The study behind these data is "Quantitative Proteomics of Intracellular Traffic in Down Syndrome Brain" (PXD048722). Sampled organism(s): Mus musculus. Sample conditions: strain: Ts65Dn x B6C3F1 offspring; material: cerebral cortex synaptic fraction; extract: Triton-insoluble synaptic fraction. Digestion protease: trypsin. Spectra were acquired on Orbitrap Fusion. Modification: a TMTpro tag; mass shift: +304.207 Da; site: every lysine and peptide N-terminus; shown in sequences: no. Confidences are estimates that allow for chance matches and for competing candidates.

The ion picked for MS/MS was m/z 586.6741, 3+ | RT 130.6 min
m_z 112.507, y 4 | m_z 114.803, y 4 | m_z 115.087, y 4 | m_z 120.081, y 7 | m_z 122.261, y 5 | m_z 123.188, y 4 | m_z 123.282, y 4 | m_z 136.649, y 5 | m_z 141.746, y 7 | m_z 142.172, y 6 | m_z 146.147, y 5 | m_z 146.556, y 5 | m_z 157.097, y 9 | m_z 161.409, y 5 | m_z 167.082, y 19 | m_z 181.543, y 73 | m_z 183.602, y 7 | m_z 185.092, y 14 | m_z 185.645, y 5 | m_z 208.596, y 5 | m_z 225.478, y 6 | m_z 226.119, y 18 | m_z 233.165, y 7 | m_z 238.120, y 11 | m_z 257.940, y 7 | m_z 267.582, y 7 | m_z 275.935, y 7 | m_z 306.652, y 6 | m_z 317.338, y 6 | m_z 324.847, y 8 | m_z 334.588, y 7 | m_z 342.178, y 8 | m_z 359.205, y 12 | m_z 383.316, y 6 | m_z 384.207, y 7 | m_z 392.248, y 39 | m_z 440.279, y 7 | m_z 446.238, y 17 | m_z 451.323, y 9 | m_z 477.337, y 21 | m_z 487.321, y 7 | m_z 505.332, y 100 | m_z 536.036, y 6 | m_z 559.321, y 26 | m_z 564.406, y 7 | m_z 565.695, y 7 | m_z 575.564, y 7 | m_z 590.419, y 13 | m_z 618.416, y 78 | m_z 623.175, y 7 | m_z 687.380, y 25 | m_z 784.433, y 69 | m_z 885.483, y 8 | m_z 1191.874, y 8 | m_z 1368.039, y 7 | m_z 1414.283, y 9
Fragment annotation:
359.205,y3 +PSR
446.238,y4 +S
559.321,y5 +L
687.380,y6 +Q
784.433,y7 +P
885.483,y8 +T
392.248,b1 +S
505.332,b2 +L
618.416,b3 +I
342.178,y3-17
384.207,y7-17^2
487.321,b2-18
477.337,a2
590.419,a3
157.097,internal-PS-28
167.082,internal-PS-18
185.092,internal-PS
226.119,internal-PQ
First choice: SLIPSATPQLSPSR
Estimated confidence: 99%
Modified residues: only the fixed ones; Chemical formula: C71[13C]7H133N19[15N]2O24; Theoretical neutral mass: 1757.0008 Da; Matched intensity: 62%; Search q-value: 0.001; Order taken from the database: P4-A6, P12-R14